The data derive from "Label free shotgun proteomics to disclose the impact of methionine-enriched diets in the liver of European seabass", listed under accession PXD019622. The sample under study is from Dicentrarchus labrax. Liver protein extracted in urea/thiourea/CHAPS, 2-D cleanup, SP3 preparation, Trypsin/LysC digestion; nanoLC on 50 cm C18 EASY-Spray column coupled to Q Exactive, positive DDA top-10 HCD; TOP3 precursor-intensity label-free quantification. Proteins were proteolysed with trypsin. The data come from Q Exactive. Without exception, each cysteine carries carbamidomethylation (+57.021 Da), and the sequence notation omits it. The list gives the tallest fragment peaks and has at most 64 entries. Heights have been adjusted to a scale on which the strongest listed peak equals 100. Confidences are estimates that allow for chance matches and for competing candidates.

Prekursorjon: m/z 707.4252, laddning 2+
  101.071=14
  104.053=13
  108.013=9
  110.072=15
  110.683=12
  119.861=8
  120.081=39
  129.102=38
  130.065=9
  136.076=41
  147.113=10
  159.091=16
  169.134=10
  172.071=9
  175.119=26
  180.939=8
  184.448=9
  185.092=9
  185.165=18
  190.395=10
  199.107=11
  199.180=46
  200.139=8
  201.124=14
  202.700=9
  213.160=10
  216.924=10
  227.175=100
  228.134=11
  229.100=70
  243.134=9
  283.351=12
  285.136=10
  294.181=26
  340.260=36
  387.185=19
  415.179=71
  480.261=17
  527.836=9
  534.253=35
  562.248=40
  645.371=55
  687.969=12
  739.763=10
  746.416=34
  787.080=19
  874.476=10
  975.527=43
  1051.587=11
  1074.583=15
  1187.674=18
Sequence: ILIVTQTPPYLR - 0.65; alternatively ILIVTQTPPYIR - 0.30
These differ only by I and L, which have the same mass.
Observed mass: 1412.836 Da
Peak assignments, taking the likeliest candidate: 101.071 imm(Q); 136.076 imm(Y); 175.119 y1; 199.180 a2; 227.175 b2; 340.260 b3; 645.371 y5; 746.416 y6; 874.476 y7; 975.527 y8; 1074.583 y9; 1187.674 y10